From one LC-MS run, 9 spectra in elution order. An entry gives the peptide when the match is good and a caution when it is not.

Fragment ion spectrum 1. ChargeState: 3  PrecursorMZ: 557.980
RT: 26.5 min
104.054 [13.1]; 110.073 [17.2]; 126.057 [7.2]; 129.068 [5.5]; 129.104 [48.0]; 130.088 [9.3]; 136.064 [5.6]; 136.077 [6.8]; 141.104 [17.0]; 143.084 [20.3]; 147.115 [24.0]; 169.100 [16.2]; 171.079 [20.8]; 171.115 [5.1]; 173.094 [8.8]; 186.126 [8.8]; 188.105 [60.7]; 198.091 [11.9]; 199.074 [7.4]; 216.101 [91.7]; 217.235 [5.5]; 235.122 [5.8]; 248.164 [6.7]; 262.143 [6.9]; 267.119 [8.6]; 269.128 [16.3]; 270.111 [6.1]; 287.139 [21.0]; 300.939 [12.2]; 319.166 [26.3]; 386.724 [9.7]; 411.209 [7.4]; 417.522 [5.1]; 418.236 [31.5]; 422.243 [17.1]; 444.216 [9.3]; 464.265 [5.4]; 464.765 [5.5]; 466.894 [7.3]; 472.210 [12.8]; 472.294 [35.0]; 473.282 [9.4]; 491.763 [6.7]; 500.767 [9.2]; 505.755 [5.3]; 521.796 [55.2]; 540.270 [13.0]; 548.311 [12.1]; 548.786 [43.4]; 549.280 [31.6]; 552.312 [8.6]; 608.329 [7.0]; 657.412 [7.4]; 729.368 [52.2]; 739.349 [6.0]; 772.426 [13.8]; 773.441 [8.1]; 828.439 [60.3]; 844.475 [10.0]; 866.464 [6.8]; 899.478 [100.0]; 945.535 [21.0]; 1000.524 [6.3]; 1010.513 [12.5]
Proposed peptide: unknown

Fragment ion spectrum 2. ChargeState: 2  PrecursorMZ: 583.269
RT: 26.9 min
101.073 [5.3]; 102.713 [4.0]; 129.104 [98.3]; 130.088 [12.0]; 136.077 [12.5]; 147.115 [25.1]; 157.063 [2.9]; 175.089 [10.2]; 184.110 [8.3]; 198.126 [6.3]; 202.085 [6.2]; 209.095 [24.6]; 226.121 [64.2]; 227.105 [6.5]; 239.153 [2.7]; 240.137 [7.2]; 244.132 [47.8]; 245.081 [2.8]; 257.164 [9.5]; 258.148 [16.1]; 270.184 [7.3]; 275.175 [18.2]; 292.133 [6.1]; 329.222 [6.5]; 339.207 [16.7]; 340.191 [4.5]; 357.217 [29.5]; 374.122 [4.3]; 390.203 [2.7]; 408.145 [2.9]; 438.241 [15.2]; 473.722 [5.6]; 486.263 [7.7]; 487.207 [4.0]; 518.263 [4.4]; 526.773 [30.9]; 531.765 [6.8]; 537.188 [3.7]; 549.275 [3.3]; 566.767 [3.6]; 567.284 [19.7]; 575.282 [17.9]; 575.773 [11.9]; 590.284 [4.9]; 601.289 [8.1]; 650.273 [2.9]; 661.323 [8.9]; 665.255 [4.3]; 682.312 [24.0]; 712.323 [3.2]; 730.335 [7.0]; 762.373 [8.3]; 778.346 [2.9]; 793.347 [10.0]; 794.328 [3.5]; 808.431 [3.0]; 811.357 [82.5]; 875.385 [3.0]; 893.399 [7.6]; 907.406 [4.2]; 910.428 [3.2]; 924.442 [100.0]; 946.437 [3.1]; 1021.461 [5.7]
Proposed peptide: SNW[+15.9949]TAAEDQK [about even, 40%] or other [about even, 60%]
Fragment ions:
101.073  Imm-Q
129.104  y(1)-H2O
130.088  y(1)-NH3
147.115  y(1)
202.085  b(2)
257.164  y(2)-H2O
258.148  y(2)-NH3
275.175  y(2)
390.203  y(3)
473.722  y(8)-H2O^2
590.284  y(5)
661.323  y(6)
762.373  y(7)
946.437  y(8)-H2O

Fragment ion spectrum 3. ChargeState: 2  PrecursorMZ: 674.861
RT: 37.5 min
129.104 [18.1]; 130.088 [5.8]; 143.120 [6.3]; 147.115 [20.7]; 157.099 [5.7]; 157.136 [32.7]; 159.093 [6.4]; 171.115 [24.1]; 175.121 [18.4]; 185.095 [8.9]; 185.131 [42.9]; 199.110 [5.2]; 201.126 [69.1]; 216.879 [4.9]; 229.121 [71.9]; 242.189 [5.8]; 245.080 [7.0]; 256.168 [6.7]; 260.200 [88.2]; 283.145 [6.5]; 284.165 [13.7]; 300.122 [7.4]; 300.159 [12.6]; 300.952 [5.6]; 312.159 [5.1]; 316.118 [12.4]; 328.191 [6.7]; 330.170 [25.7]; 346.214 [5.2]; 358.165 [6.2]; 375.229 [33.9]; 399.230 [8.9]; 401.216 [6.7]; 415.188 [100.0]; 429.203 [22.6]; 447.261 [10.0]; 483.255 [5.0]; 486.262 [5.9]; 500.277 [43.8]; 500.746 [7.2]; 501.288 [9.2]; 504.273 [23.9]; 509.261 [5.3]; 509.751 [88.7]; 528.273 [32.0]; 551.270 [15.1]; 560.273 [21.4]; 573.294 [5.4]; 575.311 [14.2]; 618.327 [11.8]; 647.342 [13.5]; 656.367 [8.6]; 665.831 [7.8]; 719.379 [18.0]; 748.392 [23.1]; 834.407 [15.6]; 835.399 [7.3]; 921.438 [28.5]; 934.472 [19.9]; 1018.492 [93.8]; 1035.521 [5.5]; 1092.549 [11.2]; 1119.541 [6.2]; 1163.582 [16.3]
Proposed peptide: IAAGTWTAETAQK at M+1 [almost certain, 99%]
Calculated monoisotopic mass: 1346.6830 Da | Cleavages seen: 9 of 12 | Order not shown by the fragments: I1-A2, A8-E9, A11-Q12
Fragment ions:
129.104  y(1)-H2O
130.088  y(1)-NH3
147.115  y(1)
157.136  a(2)
159.093  Imm-W
185.131  b(2)
256.168  b(3)
346.214  y(3)
447.261  y(4)
509.261  y(9)-H2O^2
509.751  y(9)-NH3^2
573.294  y(11)-H2O^2
647.342  y(6)
748.392  y(7)
934.472  y(8)
1018.492  y(9)-NH3
1035.521  y(9)
1092.549  y(10)
1163.582  y(11)

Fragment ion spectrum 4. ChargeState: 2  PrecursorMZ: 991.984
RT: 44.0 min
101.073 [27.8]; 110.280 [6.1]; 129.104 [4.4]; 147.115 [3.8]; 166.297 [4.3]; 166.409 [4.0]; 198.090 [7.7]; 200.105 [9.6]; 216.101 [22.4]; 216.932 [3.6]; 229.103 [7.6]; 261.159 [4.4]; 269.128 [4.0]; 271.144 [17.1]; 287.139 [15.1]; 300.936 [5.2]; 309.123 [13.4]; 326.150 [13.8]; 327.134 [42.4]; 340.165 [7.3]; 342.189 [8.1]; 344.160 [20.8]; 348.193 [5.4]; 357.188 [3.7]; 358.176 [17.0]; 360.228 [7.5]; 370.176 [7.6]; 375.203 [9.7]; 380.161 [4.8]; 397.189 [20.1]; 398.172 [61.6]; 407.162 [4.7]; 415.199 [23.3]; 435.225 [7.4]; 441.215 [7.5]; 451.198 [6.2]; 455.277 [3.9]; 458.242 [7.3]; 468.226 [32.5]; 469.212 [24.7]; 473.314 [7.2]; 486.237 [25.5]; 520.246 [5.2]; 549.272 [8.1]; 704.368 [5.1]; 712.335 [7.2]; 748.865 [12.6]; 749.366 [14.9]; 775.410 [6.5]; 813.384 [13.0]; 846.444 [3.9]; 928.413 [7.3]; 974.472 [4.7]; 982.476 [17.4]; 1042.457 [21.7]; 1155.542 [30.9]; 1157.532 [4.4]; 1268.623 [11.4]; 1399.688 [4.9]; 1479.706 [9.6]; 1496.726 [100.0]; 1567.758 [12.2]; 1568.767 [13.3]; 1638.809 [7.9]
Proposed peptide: QSQAAPMILNDTYNSSNK at M+1 [almost certain, 99%]
Calculated monoisotopic mass: 1980.9211 Da | Cleavages seen: 15 of 17 | Order not shown by the fragments: Q1-S2, P6-M7
Fragment ions:
101.073  a(1)
129.104  y(1)-H2O
147.115  y(1)
198.090  b(2)-H2O
200.105  int QA
216.101  b(2)
229.103  int PM
261.159  y(2)
269.128  int SQA-H2O
271.144  int QAA
287.139  int SQA
326.150  b(3)-H2O
327.134  b(3)-NH3
342.189  int PMI
344.160  b(3)
348.193  y(3)
358.176  int SQAA
397.189  b(4)-H2O
398.172  b(4)-NH3
415.199  b(4)
435.225  y(4)
455.277  int PMIL
458.242  a(5)
468.226  b(5)-H2O
469.212  b(5)-NH3
486.237  b(5)
549.272  y(5)
712.335  y(6)
748.865  y(13)^2
749.366  y(13)^2 isotope
813.384  y(7)
928.413  y(8)
982.476  p-H2O^2
1042.457  y(9)
1155.542  y(10)
1268.623  y(11)
1479.706  y(13)-NH3
1496.726  y(13)
1567.758  y(14)
1568.767  y(14) isotope
1638.809  y(15)

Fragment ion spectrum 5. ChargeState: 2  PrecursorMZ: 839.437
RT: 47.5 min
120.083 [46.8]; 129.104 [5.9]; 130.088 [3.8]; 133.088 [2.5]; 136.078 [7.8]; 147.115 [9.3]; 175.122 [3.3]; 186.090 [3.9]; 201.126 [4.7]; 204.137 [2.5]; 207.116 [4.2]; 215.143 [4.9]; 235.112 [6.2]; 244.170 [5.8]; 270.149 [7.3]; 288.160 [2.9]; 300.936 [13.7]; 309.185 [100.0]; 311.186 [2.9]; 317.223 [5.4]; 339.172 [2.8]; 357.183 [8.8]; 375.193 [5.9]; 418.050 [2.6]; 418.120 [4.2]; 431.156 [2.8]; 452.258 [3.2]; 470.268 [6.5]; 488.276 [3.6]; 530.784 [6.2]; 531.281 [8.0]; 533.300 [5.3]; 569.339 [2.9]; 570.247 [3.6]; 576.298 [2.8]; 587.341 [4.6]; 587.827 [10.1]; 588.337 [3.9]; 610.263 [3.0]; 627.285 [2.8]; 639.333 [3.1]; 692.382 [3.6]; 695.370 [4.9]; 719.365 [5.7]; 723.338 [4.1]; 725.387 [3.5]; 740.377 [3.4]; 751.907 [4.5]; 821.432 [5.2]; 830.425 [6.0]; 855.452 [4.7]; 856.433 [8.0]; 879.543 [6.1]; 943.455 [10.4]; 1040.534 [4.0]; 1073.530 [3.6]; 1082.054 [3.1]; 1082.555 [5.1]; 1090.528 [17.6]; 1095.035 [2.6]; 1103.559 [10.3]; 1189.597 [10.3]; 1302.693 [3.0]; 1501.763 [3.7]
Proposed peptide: SSLSLVFSHGESEGLK at M+1 [almost certain, 99%]
Calculated monoisotopic mass: 1675.8417 Da | Cleavages seen: 11 of 15 | Order not shown by the fragments: G10-E11, S12-E13, G14-L15
Fragment ions:
120.083  Imm-F
129.104  y(1)-H2O
130.088  y(1)-NH3
147.115  y(1)
270.149  b(3)-H2O
288.160  b(3)
317.223  y(3)
357.183  b(4)-H2O
375.193  b(4)
470.268  b(5)-H2O
488.276  b(5)
533.300  y(5)
569.339  b(6)-H2O
587.341  b(6)
695.370  y(13)^2
719.365  y(7)
751.907  y(14)^2
830.425  p-NH3^2
856.433  y(8)
943.455  y(9)
1090.528  y(10)
1189.597  y(11)
1302.693  y(12)

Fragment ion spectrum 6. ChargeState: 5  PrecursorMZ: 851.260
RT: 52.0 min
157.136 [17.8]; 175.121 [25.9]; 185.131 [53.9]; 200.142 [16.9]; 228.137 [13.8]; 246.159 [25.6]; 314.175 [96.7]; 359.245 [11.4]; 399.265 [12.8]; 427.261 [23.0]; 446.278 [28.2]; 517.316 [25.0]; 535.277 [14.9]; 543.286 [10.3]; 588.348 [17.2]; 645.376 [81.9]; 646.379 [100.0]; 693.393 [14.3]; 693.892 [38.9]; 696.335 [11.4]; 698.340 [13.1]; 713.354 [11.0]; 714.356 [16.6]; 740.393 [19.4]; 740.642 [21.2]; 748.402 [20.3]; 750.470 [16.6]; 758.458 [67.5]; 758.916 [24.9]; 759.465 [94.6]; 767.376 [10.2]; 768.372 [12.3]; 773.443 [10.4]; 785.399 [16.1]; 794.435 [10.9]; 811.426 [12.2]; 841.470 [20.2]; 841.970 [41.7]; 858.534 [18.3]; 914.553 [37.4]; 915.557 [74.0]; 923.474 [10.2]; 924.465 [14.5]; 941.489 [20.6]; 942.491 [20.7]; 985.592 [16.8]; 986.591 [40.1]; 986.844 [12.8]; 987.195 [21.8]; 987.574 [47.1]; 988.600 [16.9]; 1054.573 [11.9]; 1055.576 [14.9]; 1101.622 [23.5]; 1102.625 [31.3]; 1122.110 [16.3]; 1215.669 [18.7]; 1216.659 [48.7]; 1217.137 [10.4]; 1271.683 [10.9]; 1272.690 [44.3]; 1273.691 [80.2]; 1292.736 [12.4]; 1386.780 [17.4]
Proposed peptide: QVSEVPLKNPTVPTETVTSPQTESIVHVAN[+0.9840]GHVLAMPSVR at M+2 [less likely, 30%] or other [more likely than not, 70%]
Fragment ions:
175.121  y(1)
200.142  a(2)
228.137  b(2)
543.286  b(5)
748.402  y(21)^3
773.443  y(7)
794.435  y(15)^2
841.970  y(16)-H2O^2
986.844  y(28)^3
1292.736  b(12)

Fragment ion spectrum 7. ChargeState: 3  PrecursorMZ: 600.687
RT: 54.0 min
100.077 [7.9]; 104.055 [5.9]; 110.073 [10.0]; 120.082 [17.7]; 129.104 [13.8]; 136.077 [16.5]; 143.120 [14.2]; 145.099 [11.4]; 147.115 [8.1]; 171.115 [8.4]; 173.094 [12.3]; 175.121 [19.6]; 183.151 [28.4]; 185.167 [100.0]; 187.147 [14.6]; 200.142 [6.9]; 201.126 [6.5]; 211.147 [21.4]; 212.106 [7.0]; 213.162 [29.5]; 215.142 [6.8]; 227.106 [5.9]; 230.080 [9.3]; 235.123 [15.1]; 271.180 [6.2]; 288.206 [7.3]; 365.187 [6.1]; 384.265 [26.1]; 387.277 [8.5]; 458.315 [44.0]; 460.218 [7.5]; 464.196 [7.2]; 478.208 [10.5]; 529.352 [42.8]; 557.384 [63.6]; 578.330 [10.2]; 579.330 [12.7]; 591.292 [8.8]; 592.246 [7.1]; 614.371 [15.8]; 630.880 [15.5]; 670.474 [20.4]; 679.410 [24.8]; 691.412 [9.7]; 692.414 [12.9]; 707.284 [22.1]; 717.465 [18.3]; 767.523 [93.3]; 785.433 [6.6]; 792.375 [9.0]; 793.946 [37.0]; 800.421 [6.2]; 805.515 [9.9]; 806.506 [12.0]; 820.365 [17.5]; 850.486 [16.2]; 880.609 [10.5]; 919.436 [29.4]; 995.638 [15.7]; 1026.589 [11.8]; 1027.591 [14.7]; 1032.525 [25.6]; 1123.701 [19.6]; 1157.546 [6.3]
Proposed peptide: VIDNPHQDIPLVAVLR at M+1 [almost certain, 99%]
Calculated monoisotopic mass: 1798.0101 Da | Cleavages seen: 14 of 15 | Order not shown by the fragments: D3-N4
Fragment ions:
110.073  Imm-H
143.120  int VA-CO
171.115  int VA
175.121  y(1)
183.151  int IP-CO
185.167  a(2)
211.147  int IP
212.106  int NP
213.162  b(2)
230.080  int DN
235.123  int PH
271.180  y(2)-NH3
288.206  y(2)
384.265  y(7)^2
387.277  y(3)
458.315  y(4)
460.218  b(8)^2
464.196  int DNPH
478.208  int PHQD
557.384  y(5)
591.292  int PHQDI
630.880  y(11)^2
670.474  y(6)
679.410  y(12)^2
767.523  y(7)
785.433  y(14)-NH3^2
793.946  y(14)^2
850.486  y(15)^2
880.609  y(8)
919.436  b(8)
995.638  y(9)
1032.525  b(9)
1123.701  y(10)

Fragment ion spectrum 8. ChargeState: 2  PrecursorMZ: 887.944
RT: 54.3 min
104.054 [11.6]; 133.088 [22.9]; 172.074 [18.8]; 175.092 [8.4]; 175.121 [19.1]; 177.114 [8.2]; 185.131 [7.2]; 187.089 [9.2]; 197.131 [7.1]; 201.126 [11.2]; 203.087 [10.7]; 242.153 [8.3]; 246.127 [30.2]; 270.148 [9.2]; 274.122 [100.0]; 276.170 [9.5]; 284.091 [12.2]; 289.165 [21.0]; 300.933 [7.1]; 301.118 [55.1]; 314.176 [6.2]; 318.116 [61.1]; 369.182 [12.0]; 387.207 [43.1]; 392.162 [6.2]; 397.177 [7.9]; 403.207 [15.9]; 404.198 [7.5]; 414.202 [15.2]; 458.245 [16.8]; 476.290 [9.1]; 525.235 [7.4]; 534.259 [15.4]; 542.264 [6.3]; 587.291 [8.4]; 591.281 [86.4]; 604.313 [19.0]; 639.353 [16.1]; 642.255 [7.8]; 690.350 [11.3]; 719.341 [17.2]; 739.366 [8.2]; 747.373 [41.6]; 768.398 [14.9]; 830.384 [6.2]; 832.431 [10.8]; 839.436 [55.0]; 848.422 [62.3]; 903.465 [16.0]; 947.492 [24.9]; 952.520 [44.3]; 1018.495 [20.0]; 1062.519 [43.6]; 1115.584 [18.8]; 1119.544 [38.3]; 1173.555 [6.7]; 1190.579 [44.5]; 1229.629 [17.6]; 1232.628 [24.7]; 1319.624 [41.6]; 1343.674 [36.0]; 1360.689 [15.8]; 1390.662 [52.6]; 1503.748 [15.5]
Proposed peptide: MADINNYIAEYTVTR at M+1 [almost certain, 99%]
Calculated monoisotopic mass: 1772.8403 Da | Cleavages seen: 12 of 14 | Order not shown by the fragments: M1-A2, T12-V13
Fragment ions:
104.054  Imm-M
175.092  a(2)
175.121  y(1)
203.087  b(2)
276.170  y(2)
314.176  int IAE
318.116  b(3)
392.162  int NNY
414.202  int ADIN
476.290  y(4)
639.353  y(5)
768.398  y(6)
839.436  y(7)
952.520  y(8)
1115.584  y(9)
1229.629  y(10)
1343.674  y(11)

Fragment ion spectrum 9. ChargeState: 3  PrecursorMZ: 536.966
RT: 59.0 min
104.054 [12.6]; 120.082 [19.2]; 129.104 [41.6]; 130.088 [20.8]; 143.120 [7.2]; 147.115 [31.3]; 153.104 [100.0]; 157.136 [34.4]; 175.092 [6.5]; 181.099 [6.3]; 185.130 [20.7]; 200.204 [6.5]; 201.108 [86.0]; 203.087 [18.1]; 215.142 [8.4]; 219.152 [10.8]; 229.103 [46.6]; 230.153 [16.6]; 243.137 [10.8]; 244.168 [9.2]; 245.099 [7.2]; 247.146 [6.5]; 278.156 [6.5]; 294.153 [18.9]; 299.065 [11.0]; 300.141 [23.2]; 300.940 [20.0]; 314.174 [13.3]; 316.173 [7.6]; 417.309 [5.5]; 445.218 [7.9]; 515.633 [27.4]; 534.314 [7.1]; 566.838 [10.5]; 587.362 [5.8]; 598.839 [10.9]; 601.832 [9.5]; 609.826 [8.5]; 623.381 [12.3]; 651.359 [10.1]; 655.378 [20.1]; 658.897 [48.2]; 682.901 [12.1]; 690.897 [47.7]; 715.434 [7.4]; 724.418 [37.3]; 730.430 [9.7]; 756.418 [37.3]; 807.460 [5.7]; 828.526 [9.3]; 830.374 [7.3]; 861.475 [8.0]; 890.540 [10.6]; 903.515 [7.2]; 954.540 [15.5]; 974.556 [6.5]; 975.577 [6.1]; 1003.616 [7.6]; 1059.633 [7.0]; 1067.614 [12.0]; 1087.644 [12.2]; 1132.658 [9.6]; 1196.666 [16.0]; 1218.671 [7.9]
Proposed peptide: PMAIELFRPFIM[+15.9949]K [almost certain, 98%]
Calculated monoisotopic mass: 1607.8568 Da | Cleavages seen: 11 of 12 | Order not shown by the fragments: P9-F10
Fragment ions:
104.054  Imm-M
120.082  Imm-F
129.104  y(1)-H2O
130.088  y(1)-NH3
147.115  y(1)
157.136  int AI-CO
175.092  int MA-CO
185.130  int AI
201.108  a(2)
203.087  int MA
215.142  int IE-CO
229.103  b(2)
230.153  y(2)-CH4SO
243.137  int IE
294.153  y(2)
300.141  b(3)
314.174  int AIE
316.173  int MAI
445.218  int MAIE
515.633  p-CH4SO^3
534.314  y(8)^2
566.838  y(9)-CH4SO^2
587.362  y(5)-CH4SO
598.839  y(9)^2
601.832  b(10)^2
623.381  y(10)-CH4SO^2
651.359  y(5)
655.378  y(10)^2
658.897  y(11)-CH4SO^2
690.897  y(11)^2
724.418  y(12)-CH4SO^2
756.418  y(12)^2
807.460  y(6)
890.540  y(7)-CH4SO
954.540  y(7)
1003.616  y(8)-CH4SO
1067.614  y(8)
1132.658  y(9)-CH4SO
1196.666  y(9)

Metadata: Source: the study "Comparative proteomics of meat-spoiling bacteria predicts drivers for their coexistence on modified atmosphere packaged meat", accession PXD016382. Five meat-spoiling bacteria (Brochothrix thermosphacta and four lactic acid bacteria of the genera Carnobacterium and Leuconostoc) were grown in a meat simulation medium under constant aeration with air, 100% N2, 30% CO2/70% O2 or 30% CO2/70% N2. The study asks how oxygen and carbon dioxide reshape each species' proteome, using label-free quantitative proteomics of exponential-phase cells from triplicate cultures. Sample conditions: material: bacterial cells; medium: meat simulation medium; time: exponential growth phase. Enzyme used for proteolysis: trypsin. Fragmentation: HCD; instrument: Q Exactive HF-X.